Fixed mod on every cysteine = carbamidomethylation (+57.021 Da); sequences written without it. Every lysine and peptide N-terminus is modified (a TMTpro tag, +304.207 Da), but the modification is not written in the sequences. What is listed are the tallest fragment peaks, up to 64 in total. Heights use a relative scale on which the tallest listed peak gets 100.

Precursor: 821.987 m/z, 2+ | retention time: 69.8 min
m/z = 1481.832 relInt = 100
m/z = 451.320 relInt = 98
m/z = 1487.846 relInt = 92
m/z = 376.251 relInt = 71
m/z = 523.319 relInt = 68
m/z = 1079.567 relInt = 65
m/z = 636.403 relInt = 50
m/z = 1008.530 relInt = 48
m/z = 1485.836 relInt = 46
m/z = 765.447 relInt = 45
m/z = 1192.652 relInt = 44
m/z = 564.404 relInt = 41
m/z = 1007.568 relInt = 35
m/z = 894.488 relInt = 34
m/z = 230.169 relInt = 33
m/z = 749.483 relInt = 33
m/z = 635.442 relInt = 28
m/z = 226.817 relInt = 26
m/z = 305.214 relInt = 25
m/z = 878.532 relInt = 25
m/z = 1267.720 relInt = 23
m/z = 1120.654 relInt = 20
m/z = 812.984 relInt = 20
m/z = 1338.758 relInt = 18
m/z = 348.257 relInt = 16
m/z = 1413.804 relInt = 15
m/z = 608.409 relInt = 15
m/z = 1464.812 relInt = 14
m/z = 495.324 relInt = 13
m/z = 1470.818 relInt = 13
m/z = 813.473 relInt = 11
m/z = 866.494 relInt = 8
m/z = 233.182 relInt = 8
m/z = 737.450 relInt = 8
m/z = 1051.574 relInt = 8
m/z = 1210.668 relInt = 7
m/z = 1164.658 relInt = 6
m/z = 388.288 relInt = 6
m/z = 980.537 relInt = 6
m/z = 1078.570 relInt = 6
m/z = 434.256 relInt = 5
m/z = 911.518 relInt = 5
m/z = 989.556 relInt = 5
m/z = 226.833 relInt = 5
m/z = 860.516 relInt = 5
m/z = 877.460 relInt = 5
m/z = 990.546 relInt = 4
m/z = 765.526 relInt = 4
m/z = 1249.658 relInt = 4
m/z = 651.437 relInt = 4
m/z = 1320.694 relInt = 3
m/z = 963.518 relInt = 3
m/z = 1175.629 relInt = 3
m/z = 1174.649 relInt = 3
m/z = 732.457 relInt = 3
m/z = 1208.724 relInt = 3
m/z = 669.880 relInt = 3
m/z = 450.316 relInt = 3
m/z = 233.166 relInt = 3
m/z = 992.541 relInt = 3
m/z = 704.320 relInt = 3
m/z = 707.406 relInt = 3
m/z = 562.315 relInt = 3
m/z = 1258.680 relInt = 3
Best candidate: AFIEENALK (confidence 99%)
Bond coverage: 8 of 8 | Order taken from the database: none
Assignments:
451.320 y1
564.404 y2
635.442 y3
749.483 y4
878.532 y5
1007.568 y6
1120.654 y7
1267.720 y8
376.251 b1
523.319 b2
636.403 b3
765.447 b4
894.488 b5
1008.530 b6
1079.567 b7
1192.652 b8
732.457 y4-NH3
860.516 y5-H2O
989.556 y6-H2O
990.546 y6-NH3
1174.649 b8-H2O
1175.629 b8-NH3
348.257 a1
495.324 a2
608.409 a3
737.450 a4
866.494 a5
980.537 a6
1051.574 a7
1164.658 a8
812.984 prec-H2O²⁺
813.473 prec-NH3²⁺
305.214 intact tag

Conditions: Proteolysis was carried out with trypsin. These spectra were measured on Orbitrap Fusion Lumos.